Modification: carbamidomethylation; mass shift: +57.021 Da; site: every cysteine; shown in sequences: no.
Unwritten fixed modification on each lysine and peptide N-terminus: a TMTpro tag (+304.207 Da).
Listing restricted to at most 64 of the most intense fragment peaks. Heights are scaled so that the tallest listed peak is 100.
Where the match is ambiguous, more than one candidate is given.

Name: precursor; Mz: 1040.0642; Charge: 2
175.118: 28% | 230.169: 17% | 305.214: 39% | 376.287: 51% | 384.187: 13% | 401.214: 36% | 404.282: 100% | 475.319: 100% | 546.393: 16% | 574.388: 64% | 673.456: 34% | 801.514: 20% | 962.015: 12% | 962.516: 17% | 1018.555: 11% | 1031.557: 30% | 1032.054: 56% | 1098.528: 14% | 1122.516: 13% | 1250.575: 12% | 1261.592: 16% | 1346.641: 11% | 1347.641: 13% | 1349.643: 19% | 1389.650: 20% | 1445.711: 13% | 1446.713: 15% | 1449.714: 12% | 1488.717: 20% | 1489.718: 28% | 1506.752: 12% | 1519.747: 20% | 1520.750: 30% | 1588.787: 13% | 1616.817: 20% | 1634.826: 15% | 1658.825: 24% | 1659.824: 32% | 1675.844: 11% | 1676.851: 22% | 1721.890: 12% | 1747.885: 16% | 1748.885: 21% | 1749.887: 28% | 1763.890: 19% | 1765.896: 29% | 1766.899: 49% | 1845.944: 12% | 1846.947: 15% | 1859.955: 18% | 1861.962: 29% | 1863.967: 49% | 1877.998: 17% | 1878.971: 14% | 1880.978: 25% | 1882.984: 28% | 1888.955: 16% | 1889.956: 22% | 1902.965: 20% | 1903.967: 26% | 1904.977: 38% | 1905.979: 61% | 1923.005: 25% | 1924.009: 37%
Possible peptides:
1. VAVVQYSGTGQQRPER (prob. 0.90)
Modifications: only the fixed ones | Theoretical neutral mass: 2078.1193 Da | Explained intensity: 45% | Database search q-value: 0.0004 | Organism: Homo sapiens | Precursor neutral mass: 2078.114 Da
Ion assignments: y1 (175.118), tag ion (305.214), a1 (376.287), y3-NH3 (384.187), y3 (401.214), b1 (404.282), b2 (475.319), a3 (546.393), b3 (574.388), b4 (673.456), b5 (801.514), parent-NH3^2+ (1031.557), parent-NH3^2+ M+1 (1032.054), y10-NH3 (1098.528), y11-NH3 (1261.592), y12-NH3 (1389.650), y13-NH3 (1488.717), y13-NH3 M+1 (1489.718), y15-NH3 (1658.825), y15-NH3 M+1 (1659.824), y15 (1675.844)

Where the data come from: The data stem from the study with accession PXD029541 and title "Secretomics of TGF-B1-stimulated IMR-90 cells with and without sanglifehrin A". The sample comes from Homo sapiens. Sample details: strain: IMR-90; material: lung fibroblast culture supernatant (secretome); method: TMT multiplexed, Orbitrap Fusion Lumos; extract: tryptic peptides. enzyme=trypsin.